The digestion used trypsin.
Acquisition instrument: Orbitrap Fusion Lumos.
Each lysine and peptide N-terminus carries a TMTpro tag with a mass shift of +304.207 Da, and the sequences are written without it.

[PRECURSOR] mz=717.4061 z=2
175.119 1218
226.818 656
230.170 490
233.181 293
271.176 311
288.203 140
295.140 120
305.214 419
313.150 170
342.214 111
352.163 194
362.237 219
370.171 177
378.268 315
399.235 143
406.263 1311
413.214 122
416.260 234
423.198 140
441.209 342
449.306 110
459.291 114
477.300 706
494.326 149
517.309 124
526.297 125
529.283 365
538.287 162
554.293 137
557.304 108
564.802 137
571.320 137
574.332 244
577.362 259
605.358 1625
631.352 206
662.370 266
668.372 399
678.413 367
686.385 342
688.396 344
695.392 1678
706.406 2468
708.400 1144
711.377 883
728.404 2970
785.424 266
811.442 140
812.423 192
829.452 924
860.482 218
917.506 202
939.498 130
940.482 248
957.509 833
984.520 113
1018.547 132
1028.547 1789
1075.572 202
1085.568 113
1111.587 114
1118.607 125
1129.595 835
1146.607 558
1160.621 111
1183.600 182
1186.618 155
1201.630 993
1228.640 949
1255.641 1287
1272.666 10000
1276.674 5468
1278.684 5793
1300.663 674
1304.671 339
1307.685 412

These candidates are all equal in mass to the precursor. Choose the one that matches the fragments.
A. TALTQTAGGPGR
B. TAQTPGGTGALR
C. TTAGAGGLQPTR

Best fit: B

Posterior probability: 0.99
Ions assigned: y1+ at 175.119, y2+ at 288.203, y4+ at 416.260, y5+ at 517.309, y6+ at 574.332, y7+ at 631.352, y8+ at 728.404, y9+ at 829.452, y10+ at 957.509, y11+ at 1028.547, b1+ at 406.263, b2+ at 477.300, b3+ at 605.358, b4+ at 706.406, b6+ at 860.482, b7+ at 917.506, b8+ at 1018.547, b9+ at 1075.572, b10+ at 1146.607, y2-NH3+ at 271.176, y3-NH3+ at 342.214, y4-NH3+ at 399.235, y6-NH3+ at 557.304, y8-NH3+ at 711.377, y9-H2O+ at 811.442, y9-NH3+ at 812.423, y10-H2O+ at 939.498, y10-NH3+ at 940.482, b2-H2O+ at 459.291, b4-H2O+ at 688.396, a1+ at 378.268, a2+ at 449.306, a3+ at 577.362, a4+ at 678.413, a10+ at 1118.607, prec-H2O++ at 708.400, int TPGG at 313.150, int PGGTG at 370.171, int PGGTGA at 441.209, whole tag at 305.214